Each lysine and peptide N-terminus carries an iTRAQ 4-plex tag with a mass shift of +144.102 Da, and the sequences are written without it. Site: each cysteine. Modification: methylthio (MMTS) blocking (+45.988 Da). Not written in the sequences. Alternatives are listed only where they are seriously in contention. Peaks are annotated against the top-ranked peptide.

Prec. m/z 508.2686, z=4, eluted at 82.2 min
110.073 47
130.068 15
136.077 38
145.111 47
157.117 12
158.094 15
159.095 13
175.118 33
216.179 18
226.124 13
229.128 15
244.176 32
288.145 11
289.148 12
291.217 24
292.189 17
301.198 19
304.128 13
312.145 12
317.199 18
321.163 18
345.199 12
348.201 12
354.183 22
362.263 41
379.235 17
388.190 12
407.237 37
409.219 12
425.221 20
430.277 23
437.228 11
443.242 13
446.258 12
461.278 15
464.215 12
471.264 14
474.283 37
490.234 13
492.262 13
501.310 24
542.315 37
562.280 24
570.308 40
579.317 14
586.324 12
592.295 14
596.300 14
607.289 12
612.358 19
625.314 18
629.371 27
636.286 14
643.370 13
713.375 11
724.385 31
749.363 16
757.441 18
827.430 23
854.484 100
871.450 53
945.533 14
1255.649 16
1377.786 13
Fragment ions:
m/z 175.118: y1
m/z 317.199: y3
m/z 430.277: y4
m/z 501.310: y5
m/z 629.371: y6
m/z 757.441: y7
m/z 854.484: y8
m/z 596.300: y16+++
m/z 244.176: b1
m/z 407.237: b2
m/z 570.308: b3
m/z 724.385: b5
m/z 158.094: y1-NH3
m/z 229.128: y2-NH3
m/z 612.358: y6-NH3
m/z 216.179: a1
m/z 542.315: a3
m/z 110.073: imm(H)
m/z 136.077: imm(Y)
m/z 145.111: whole tag
Peptide matches:
  VYYPGLDSHPQQALAAR, confident
Mods: only the fixed ones; Calculated mass: 2029.0503 Da; Intensity explained: 46%; Bond coverage: 11 of 16; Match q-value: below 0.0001; Measured neutral mass: 2029.045 Da; Residues whose order the peaks leave open: P4-G5, L6-H9

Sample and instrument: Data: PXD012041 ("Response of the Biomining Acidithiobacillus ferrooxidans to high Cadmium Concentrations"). The specimen is from Acidithiobacillus ferrooxidans ATCC 53993. Recorded for this sample: strain: ATCC 53993; material: cells; itraq mix: control (114), adapted to 100 mM CdSO4 (115), 60 min shock in 75 mM CdSO4 (116). Digestion was done with trypsin. The measurements were made on TripleTOF 5600.